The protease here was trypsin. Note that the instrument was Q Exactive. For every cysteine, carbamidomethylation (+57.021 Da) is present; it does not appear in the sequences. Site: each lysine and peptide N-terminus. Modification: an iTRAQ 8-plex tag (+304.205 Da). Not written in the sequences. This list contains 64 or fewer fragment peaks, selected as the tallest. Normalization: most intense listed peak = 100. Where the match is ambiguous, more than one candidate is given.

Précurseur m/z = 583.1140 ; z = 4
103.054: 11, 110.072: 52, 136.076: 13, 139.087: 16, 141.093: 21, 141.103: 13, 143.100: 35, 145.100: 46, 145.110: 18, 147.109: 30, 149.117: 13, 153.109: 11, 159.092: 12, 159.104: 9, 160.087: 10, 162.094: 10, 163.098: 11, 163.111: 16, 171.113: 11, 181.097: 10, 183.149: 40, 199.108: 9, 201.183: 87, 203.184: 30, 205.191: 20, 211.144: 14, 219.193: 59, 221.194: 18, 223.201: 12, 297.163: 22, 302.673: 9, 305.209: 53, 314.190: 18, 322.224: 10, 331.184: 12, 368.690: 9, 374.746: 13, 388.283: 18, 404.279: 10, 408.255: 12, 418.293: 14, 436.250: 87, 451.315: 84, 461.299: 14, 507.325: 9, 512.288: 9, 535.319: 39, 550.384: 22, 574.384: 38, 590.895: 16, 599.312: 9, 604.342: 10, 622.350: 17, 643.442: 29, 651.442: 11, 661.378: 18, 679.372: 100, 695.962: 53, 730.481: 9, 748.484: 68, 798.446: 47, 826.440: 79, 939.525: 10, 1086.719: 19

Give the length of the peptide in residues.
Number of residues: 13.

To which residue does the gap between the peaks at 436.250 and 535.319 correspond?
They sit 99.069 apart, and that matches valine (V) (residue mass 99.068).

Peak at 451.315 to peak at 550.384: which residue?
Gap: 99.069 | Match: valine (V) | Residue mass: 99.068

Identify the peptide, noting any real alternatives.
1. MVSGFIPLKPTVK, 0.99

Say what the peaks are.
305.209 intact tag, 374.746 y4++, 408.255 a1, 436.250 b1, 451.315 y1, 507.325 a2, 535.319 b2, 550.384 y2, 590.895 y5++, 604.342 b3-H2O, 622.350 b3, 643.442 internal PLK, 679.372 b4, 695.962 y7++, 748.484 y4, 798.446 a5, 826.440 b5, 939.525 b6

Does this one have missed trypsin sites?
There are none.

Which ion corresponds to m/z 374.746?
It is y4++ at m/z 374.746: the last 4 residues (PTVK), charge 2+.

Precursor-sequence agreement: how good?
Error in ppm: -4.4 (calculated m/z 583.1166).

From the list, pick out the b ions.
b1, b2, b3, b4, b5 and b6.